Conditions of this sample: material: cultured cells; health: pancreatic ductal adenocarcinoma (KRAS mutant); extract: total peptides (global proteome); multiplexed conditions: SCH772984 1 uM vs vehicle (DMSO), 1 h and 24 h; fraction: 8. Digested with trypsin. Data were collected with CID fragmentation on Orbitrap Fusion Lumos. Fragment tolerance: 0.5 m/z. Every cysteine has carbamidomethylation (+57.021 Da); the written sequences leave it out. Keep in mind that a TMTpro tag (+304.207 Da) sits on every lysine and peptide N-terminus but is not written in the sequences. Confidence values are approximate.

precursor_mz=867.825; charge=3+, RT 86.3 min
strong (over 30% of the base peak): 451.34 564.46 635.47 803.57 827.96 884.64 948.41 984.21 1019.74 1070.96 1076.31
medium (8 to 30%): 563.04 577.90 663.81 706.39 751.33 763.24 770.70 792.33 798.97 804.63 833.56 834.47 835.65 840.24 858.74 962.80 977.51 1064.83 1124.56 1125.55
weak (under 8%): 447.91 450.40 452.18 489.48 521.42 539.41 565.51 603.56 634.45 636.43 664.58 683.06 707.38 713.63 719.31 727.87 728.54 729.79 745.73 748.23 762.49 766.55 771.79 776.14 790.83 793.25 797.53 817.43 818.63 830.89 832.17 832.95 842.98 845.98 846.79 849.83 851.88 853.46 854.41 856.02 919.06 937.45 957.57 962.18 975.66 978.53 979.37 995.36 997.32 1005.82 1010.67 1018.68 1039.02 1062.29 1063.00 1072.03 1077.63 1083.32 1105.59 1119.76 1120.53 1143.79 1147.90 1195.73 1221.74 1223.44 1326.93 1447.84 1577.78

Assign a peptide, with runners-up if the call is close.
  AVGPHQFLGDQEAIQAAIK, probability 99%

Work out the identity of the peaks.
ion	m/z
y1	451.34
y2	564.46
y3	635.47
y4	706.39
y5	834.47
y7	1018.68
y11	1447.84
b5	766.55
b8++	577.90
b10++	663.81
b11++	727.87
b12++	792.33
b13++	827.96
b14++	884.64
b15++	948.41
b16++	984.21
b17++	1019.74
b18++	1076.31
y1 M+1	452.18
y2 M+1	565.51
y3 M+1	636.43
y4 M+1	707.38
y5 M+1	835.65

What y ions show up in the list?
y1, y2, y3, y4, y5, y7 and y11.

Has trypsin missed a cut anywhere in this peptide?
No, none.

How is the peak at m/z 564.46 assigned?
mz=564.46; ion=y2; description=the last 2 residues (IK), charge 1+

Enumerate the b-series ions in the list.
b5, b8, b10, b11, b12, b13, b14, b15, b16, b17 and b18.